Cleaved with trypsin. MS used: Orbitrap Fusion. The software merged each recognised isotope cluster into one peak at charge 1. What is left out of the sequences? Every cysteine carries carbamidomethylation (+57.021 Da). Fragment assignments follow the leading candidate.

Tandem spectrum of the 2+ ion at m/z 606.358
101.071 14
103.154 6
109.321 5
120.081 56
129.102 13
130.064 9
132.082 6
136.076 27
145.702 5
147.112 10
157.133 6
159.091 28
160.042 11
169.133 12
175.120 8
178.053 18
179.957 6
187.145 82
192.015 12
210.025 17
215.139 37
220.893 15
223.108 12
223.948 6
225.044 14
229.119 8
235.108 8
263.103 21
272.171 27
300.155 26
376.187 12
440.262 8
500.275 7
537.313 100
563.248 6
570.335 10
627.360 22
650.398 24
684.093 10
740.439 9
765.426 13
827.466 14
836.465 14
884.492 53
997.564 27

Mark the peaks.
y1 +R = 175.120, y2 +P = 272.171, y5 +QAV = 570.335, y6 +G = 627.360, y7 +L = 740.439, y8 +S = 827.466, y9 +G = 884.492, y10 +L = 997.564, b2 +TL = 215.139, a2 = 187.145, Q immonium = 101.071

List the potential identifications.
TLLGSLGQAVPR
Match probability: 99%

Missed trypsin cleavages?
There are none.

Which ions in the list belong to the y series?
y1, y2, y5, y6, y7, y8, y9 and y10.